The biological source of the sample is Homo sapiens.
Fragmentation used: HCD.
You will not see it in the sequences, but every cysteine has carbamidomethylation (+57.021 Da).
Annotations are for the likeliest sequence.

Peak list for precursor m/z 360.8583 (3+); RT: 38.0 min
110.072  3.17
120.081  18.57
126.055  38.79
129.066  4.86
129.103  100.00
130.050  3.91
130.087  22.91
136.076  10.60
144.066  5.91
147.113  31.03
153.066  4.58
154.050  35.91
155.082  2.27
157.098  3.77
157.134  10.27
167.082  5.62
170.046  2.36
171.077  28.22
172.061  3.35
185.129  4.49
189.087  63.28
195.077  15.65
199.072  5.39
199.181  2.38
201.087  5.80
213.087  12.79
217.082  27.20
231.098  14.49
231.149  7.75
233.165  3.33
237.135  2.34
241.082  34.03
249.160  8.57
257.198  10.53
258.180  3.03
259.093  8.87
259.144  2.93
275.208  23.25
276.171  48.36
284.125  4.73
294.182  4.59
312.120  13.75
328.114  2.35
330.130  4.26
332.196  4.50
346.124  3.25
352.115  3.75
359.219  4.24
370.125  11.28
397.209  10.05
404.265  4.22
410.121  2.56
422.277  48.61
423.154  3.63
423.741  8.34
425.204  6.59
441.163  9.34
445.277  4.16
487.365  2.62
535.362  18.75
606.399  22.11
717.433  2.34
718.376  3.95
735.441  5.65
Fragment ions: 147.11 [y1], 275.21 [y2], 422.28 [y3], 535.36 [y4], 606.40 [y5], 735.44 [y6], 217.08 [b2], 346.12 [b3], 129.10 [y1-H2O], 130.09 [y1-NH3], 257.20 [y2-H2O], 258.18 [y2-NH3], 404.27 [y3-H2O], 717.43 [y6-H2O], 359.22 [y6-H2O^2], 423.74 [y7-H2O^2], 199.07 [b2-H2O], 328.11 [b3-H2O], 189.09 [a2], 312.12 [int. EEA-H2O], 330.13 [int. EEA], 332.20 [int. ALF], 120.08 [immonium F]
Putative peptide: SEEEALFKK (prob. 0.99)
Modified residues: none
Theoretical neutral mass: 1079.5499 Da
Mass error: +2.9 ppm
Matched intensity: 53%
Stretches of unproven order: S1-E2